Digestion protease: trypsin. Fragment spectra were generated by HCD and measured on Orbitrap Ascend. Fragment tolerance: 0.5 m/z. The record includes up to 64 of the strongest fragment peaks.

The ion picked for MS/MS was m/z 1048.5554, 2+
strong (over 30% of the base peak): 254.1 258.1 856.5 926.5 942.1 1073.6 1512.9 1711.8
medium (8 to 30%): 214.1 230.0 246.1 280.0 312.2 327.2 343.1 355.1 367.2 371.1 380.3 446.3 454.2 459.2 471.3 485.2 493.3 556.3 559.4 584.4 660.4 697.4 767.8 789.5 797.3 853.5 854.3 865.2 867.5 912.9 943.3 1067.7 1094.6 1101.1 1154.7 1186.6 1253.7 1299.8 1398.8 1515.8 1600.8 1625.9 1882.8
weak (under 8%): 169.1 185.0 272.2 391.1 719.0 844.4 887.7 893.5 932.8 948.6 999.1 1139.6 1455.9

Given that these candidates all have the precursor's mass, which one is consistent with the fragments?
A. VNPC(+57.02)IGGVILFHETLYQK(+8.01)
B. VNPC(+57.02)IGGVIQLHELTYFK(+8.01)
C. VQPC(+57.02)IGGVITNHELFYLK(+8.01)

A, sequence VNPC(+57.02)IGGVILFHETLYQK(+8.01).

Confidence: 99%
Fragment assignments:
446.3 y3
559.4 y4
660.4 y5
789.5 y6
926.5 y7
1073.6 y8
1186.6 y9
1299.8 y10
1398.8 y11
1455.9 y12
1512.9 y13
1625.9 y14
942.1 y16²⁺
999.1 y17²⁺
214.1 b2
471.3 b4
584.4 b5
797.3 b8
719.0 b13²⁺
454.2 b4-NH3
556.3 a5